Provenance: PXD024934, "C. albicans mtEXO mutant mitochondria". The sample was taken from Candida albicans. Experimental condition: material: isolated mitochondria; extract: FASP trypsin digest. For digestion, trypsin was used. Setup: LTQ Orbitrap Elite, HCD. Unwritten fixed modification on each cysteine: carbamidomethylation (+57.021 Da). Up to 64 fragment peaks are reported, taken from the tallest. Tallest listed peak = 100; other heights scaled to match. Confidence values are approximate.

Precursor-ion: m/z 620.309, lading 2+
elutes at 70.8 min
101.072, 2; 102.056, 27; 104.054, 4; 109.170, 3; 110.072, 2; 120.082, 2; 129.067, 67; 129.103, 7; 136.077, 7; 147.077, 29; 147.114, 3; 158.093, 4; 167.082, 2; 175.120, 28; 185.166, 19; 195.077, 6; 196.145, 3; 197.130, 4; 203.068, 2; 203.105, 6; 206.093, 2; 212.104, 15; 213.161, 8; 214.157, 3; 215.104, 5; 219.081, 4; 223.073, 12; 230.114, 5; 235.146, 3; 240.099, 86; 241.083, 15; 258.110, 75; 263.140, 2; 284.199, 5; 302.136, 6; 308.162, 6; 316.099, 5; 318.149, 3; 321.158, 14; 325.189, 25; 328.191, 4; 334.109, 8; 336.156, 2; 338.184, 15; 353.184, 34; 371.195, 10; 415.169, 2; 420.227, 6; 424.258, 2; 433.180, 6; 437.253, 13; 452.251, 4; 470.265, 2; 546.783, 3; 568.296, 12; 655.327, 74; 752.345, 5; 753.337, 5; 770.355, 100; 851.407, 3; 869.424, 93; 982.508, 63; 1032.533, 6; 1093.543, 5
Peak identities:
175.120 y1
338.184 y2
437.253 y3
568.296 y4
655.327 y5
770.355 y6
869.424 y7
982.508 y8
258.110 b2
371.195 b3
470.265 b4
158.093 y1-NH3
321.158 y2-NH3
420.227 y3-NH3
752.345 y6-H2O
851.407 y7-H2O
1093.543 y9-NH3
546.783 y9-H2O++
240.099 b2-H2O
241.083 b2-NH3
353.184 b3-H2O
452.251 b4-H2O
102.056 a1
230.114 a2
185.166 internal IV-CO
203.068 internal DS
213.161 internal IV
215.104 internal VD
219.081 internal SM
235.146 internal VY-CO
263.140 internal VY
302.136 internal VDS
316.099 internal DSM-H2O
318.149 internal SMV
328.191 internal IVD
334.109 internal DSM
433.180 internal VDSM
101.072 imm(Q)
104.054 imm(M)
136.077 imm(Y)
Assignment: EQIVDSMVYR (confidence 0.99)
Modified residues: none
Elemental formula: C53H86N14O18S
Explained intensity: 78%
Cleavages seen: 8 of 9
Order taken from the database: E1-Q2